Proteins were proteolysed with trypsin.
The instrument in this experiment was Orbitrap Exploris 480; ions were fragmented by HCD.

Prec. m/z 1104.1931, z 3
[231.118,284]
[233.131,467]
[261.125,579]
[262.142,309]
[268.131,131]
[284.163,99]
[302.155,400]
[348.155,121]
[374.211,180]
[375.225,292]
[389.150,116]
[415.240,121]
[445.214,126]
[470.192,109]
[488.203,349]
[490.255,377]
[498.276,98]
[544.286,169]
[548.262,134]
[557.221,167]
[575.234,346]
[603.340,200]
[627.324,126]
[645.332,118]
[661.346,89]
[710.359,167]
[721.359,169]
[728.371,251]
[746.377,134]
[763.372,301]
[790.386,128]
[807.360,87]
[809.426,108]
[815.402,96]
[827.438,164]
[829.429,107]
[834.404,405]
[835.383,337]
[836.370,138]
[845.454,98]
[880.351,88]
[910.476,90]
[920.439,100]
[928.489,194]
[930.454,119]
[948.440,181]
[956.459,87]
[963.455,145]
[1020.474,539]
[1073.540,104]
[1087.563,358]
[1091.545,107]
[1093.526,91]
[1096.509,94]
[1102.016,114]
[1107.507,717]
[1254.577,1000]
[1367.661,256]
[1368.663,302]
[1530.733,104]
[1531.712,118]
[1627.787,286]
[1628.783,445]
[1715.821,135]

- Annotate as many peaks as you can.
  1254.577 = y11 | 1107.507 = y10 | 261.125 = YP internal | 1020.474 = y9 | 233.131 = YP-CO internal | 1628.783 = y14 isotope | 834.404 = y7 | 302.155 = b3 | 490.255 = y4 | 488.203 = PTSSD internal | 575.234 = PTSSDS internal | 262.142 = y2 | 1368.663 = y12 isotope | 763.372 = y6 | 375.225 = y3 | 1627.787 = y14 | 231.118 = b2 | 1367.661 = y12 | 728.371 = b7-H2O | 603.340 = y5 | 928.489 = b9-H2O | 374.211 = PYI internal | 544.286 = b5 | 827.438 = b8-H2O | 963.455 = y8 | 746.377 = b7 | 445.214 = MALE internal | 627.324 = b6-H2O | 415.240 = b4 | 348.155 = SPY internal | 645.332 = b6 | 1531.712 = y28-H2O++ | 389.150 = C[Carbamidomethyl]LD internal | 1091.545 = b10-H2O | 1530.733 = y13 | 845.454 = b8

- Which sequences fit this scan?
  VMALETTVTYPTSSDSPYIFSGEAC[Carbamidomethyl]LDLDK
Match probability: 0.99
Other candidates: none

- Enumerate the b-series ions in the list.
  b2, b3, b4, b5, b6, b7 and b8.

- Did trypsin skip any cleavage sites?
  No missed cleavages.